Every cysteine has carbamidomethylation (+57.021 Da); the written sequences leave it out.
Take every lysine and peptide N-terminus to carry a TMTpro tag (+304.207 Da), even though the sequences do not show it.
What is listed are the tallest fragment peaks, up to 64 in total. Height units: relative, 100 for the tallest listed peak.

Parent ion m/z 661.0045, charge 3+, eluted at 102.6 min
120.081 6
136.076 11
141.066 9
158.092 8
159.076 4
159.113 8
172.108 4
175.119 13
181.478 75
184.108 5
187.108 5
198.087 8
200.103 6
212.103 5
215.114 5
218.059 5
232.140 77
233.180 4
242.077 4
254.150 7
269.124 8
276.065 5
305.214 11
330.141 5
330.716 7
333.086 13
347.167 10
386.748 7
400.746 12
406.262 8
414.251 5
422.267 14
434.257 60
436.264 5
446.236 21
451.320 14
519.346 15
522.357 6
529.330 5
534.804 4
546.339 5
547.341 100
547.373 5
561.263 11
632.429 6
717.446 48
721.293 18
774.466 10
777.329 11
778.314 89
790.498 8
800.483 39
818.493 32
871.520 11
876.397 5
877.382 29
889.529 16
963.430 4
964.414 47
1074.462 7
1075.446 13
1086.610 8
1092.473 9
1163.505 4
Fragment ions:
m/z 141.066: internal GT-H2O
m/z 158.092: y1-NH3
m/z 159.076: internal GT
m/z 159.113: internal SV-CO
m/z 172.108: internal AQ-CO
m/z 175.119: y1
m/z 187.108: internal SV
m/z 200.103: internal AQ
m/z 215.114: y2-NH3
m/z 218.059: internal GC
m/z 232.140: y2
m/z 276.065: internal CN[Deamidated]
m/z 305.214: tag ion
m/z 330.141: y3-NH3
m/z 333.086: internal GCN[Deamidated]
m/z 347.167: y3
m/z 406.262: a1
m/z 434.257: b1
m/z 446.236: y4
m/z 519.346: a2
m/z 529.330: b2-H2O
m/z 547.341: b2
m/z 561.263: y5
m/z 632.429: a3
m/z 717.446: b4
m/z 721.293: y6
m/z 778.314: y7
m/z 790.498: a5
m/z 800.483: b5-H2O
m/z 818.493: b5
m/z 871.520: b6-H2O
m/z 877.382: y8
m/z 889.529: b6
m/z 964.414: y9
m/z 1074.462: y10-H2O
m/z 1075.446: y10-NH3
m/z 1086.610: b8-H2O
m/z 1092.473: y10
m/z 1163.505: y11
Interpretation: EILGTAQSVGCN[Deamidated]VDGR (confidence 99%)
Elemental formula: C75[13C]7H138N22[15N]2O30S
Error: +0.5 ppm
Cleavages seen: 14 of 15
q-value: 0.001
Precursor neutral mass: 1979.992 Da
Stretches of unproven order: L3-G4

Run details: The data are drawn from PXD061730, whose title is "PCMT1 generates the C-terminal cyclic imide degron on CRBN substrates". The study's record names Homo sapiens and Mus musculus. Urea lysis, reduction and alkylation, methanol-chloroform precipitation, Lys-C/trypsin digestion, TMTpro 16-plex labelling, high-pH reverse-phase fractionation into 20 pooled fractions, LC-MS/MS on an Orbitrap Eclipse. Recorded for this sample: run type: fraction series; material: hippocampus; tmt channels: wild type and Crbn knockout mice (4 each); fraction: 4. Digestion was done with trypsin. MS instrument: Orbitrap Eclipse | fragmentation: HCD.